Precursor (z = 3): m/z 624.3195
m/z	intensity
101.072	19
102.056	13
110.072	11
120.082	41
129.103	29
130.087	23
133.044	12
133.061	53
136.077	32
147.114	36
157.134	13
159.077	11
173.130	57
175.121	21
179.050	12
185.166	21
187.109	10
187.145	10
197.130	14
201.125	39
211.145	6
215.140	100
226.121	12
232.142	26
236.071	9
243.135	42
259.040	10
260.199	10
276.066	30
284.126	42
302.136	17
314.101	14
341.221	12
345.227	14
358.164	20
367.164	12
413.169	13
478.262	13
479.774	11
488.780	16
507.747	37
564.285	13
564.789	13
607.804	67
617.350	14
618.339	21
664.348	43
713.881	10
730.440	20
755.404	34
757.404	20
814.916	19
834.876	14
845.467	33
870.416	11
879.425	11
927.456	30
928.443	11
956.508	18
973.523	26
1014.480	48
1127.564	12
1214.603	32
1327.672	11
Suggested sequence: IEDSVISLSGDHC(cam)IIGR
Assignment confidence: 0.99
Other contenders: none
PTMs: carbamidomethylation on C13
Monoisotopic mass: 1869.9255 Da
Error: +6.0 ppm
Intensity explained: 58%
Protein's organism: Homo sapiens
Precursor neutral mass: 1869.937 Da
Assignments: {"a2": 215.14, "y11^2+": 607.80, "internal IS-CO": 173.13, "y9": 1014.48, "y12^2+": 664.35, "b2": 243.14, "internal DSV-H2O": 284.13, "internal IS": 201.13, "y9^2+": 507.75, "y6": 755.40, "y11": 1214.60, "y8": 927.46, "y2": 232.14, "y1": 175.12, "y5": 618.34, "b3": 358.16, "y14^2+": 757.40, "y15^2+": 814.92, "internal DSV": 302.14, "y3": 345.23, "imm. E": 102.06, "y10^2+ isotope": 564.79, "y10^2+": 564.29, "imm. C(cam)": 133.04, "y10": 1127.56, "y12": 1327.67, "imm. H": 110.07, "y7": 870.42, "y16^2+": 879.43, "internal SV": 187.11, "y13^2+": 713.88}

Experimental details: The sample was obtained from Homo sapiens. Experimental condition: method: Q Exactive, LC-MS/MS. How were the ions fragmented? By HCD.